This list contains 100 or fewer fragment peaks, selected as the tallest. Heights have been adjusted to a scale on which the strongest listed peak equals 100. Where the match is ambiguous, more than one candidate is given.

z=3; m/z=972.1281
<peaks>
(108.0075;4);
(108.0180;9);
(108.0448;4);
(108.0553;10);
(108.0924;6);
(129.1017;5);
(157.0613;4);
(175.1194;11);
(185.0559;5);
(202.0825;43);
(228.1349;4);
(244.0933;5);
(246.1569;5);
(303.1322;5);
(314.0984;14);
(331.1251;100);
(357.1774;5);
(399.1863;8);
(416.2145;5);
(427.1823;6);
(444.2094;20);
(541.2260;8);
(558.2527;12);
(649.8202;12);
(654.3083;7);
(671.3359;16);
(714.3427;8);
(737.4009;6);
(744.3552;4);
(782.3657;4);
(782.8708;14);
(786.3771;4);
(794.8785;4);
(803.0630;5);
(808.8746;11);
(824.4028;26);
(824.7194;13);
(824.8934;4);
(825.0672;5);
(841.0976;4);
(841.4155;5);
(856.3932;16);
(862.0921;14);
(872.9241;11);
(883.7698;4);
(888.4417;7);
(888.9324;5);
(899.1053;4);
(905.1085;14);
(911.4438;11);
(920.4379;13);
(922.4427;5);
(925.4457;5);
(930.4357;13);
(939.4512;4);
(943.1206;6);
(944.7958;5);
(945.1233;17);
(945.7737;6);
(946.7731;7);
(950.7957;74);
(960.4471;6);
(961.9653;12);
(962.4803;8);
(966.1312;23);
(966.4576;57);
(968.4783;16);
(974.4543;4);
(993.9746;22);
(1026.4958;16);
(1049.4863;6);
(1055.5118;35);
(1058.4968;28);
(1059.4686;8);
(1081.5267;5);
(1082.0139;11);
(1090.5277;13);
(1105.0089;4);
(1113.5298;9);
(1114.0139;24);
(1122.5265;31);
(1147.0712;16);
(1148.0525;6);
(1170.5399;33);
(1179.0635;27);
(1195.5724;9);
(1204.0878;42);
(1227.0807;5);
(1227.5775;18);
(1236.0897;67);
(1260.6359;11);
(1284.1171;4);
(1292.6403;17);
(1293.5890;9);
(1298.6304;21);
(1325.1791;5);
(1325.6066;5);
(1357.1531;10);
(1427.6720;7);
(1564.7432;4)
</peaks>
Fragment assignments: {"b3": 331.1251, "p-64^3": 950.7957, "y21^2": 1236.0897, "p-17^3": 966.4576, "b2": 202.0825, "y21-64^2": 1204.0878, "y10": 1055.5118, "y11": 1170.5399, "y19^2": 1122.5265, "y18^2": 1058.4968, "y20^2": 1179.0635, "y19-17^2": 1114.0139, "p-18^3": 966.1312, "y17^2": 993.9746, "y12": 1298.6304, "b4": 444.2094, "y21-17^2": 1227.5775, "y22^2": 1292.6403, "y18-64^2": 1026.4958, "y15^2": 856.3932, "y9": 968.4783, "y20-64^2": 1147.0712, "b6": 671.3359, "y14^2": 782.8708, "y22^3": 862.0921, "y23^3": 905.1085, "b3-17": 314.0984, "y16^2": 920.4379, "y19-64^2": 1090.5277, "b15^2": 930.4357, "b5": 558.2527, "y12^2": 649.8202, "b13^2": 808.8746, "y1": 175.1194, "b14^2": 872.9241, "y22-64^2": 1260.6359, "y23^2": 1357.1531, "y19-18^2": 1113.5298, "y13^2": 714.3427, "b5-17": 541.2260, "y13": 1427.6720, "y16-64^2": 888.4417, "b6-17": 654.3083, "b4-17": 427.1823, "y6": 737.4009, "y24^3": 943.1206, "y18-18^2": 1049.4863, "b2-17": 185.0559, "a4": 416.2145, "NEI internal": 357.1774, "a3": 303.1322, "y21-18^2": 1227.0807, "NE internal": 244.0933, "y2": 246.1569, "y14": 1564.7432, "IN internal": 228.1349, "y22-17^2": 1284.1171, "b7-17": 782.3657, "b12^2": 744.3552}
Peptide candidates: {"SNEINLQEFKM(+15.99)HEKDSGSSSYQIAR": 0.99}
Bonds covered: 19 of 24; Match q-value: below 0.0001; Source protein: Small ribosomal subunit protein uS15 (rpsO, B2UNB0); Location: 2-26; Species: Akkermansia muciniphila; Residues whose order the peaks leave open: G17-S19, S20-I23

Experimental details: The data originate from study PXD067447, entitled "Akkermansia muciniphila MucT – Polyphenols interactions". The sample was sourced from Akkermansia muciniphila ATCC BAA-835. Recorded for this sample: strain: MucT (ATCC BAA-835); material: cells; medium: basal medium; treatment: vehicle control; time: 21 h. Proteins were digested with trypsin. Fragment spectra were generated by HCD and measured on Orbitrap Exploris 480.